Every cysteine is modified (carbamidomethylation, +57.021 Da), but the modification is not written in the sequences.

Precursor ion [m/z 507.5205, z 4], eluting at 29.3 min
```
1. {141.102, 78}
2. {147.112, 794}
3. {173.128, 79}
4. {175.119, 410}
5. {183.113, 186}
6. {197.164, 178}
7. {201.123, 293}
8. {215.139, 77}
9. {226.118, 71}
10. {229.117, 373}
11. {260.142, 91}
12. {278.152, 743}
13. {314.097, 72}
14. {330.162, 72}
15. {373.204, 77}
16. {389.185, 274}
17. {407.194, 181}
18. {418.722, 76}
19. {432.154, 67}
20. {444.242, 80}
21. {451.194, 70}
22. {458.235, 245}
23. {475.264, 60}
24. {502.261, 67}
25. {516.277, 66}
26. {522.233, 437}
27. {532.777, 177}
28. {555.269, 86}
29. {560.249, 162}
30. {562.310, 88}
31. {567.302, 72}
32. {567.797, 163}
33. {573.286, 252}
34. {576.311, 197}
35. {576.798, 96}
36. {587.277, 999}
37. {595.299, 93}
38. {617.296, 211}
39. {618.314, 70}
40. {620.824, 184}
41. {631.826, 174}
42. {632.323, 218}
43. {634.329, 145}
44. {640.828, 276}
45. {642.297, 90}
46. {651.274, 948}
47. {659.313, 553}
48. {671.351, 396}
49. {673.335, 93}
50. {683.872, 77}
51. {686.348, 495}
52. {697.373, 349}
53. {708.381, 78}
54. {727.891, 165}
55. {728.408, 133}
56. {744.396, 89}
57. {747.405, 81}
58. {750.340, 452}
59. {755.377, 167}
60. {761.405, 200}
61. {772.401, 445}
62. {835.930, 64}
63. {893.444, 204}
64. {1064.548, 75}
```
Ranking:
1. KLDSELTARHELQVEMK: 0.99
Calculated monoisotopic mass: 2026.0517 Da
Precursor error: +0.6 ppm
Intensity explained: 41%
Bonds covered: 13 of 16
Neutral mass: 2026.053 Da
Assignments: 147.112 (y(1)), 260.142 (y(2)-H2O), 278.152 (y(2)), 330.162 (SEL internal), 389.185 (y(3)-H2O), 407.194 (y(3)), 444.242 (b(4)), 555.269 (b(5)-H2O), 567.302 (b(10)-H2O++), 567.797 (b(10)-NH3++), 573.286 (b(5)), 576.311 (b(10)++), 576.798 (y(9)-NH3++), 617.296 (y(5)-NH3), 620.824 (y(10)++), 631.826 (b(11)-H2O++), 632.323 (b(11)-NH3++), 634.329 (y(5)), 640.828 (b(11)++), 671.351 (y(11)++), 697.373 (b(12)++), 727.891 (y(12)++), 747.405 (y(6)), 761.405 (b(13)++), 835.930 (y(14)++), 893.444 (y(15)++)

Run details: The specimen is from Homo sapiens. Recorded for this sample: clinical group: rheumatoid arthritis; material: CD4+ T cells; treatment: tocilizumab; time: 4 months; method: LC-MS/MS Q Exactive. The digest was prepared with trypsin. Acquired with HCD fragmentation.